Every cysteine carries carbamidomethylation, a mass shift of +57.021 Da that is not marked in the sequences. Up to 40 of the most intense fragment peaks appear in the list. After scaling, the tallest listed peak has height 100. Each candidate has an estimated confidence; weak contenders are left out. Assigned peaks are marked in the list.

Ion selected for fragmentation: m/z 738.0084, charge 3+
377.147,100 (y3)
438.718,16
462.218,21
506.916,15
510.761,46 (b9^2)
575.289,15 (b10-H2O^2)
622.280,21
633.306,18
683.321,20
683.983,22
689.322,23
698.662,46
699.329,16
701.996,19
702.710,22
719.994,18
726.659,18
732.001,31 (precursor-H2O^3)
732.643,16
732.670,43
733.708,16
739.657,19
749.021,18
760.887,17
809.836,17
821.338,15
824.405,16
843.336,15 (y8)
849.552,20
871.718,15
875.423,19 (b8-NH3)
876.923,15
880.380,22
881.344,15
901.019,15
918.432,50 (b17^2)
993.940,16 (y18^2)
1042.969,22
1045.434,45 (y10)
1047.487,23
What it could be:
1. KPTSNLHNQFTTGHANSPCT - 0.85
Mods: only the fixed ones
Error: -4.2 ppm
Explained intensity: 35%
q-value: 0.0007
Taxon: Mus musculus
Termini: one end was not made by the enzyme
Order taken from the database: K1-P2, T3-Q9, G13-S17, P18-T20

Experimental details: The specimen is from Mus musculus. The study asks how macrophage metabolism and proteome are reprogrammed in two mouse models of beta-globin disorders: Berkeley sickle cell mice (Berk-ss) and beta-thalassemia mice (Hbbth3/+). Both are compared with background C57BL6/J mice. Spleen macrophages, liver macrophages and peripheral blood mononuclear cells were profiled by metabolomics and proteomics. The peptides result from digestion with trypsin. MS/MS acquired on timsTOF Pro 2.